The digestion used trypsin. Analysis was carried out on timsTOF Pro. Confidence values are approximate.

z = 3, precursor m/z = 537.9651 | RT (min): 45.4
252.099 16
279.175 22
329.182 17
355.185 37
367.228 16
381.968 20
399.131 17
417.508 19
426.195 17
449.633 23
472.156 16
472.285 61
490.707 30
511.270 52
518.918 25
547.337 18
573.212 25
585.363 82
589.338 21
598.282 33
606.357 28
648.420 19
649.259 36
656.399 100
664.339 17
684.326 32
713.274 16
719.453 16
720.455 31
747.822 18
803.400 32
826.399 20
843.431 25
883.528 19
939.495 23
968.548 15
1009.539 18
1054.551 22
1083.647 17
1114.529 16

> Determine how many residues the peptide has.
It contains 15 residues.

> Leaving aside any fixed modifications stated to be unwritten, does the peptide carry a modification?
No.

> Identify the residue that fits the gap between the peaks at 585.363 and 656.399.
The two peaks differ by 71.036; this matches alanine (A), residue mass 71.037.

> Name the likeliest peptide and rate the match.
EASIQISNIALIDPK (fairly confident)

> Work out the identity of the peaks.
656.399: y6 | 585.363: y5 | 472.285: y4 | 606.357: y11^2 | 843.431: b8 | 939.495: b9-NH3 | 826.399: b8-NH3 | 883.528: y8 | 1009.539: b10-H2O | 1083.647: y10 | 329.182: SIQ internal

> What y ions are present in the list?
y4, y5, y6, y8, y10 and y11.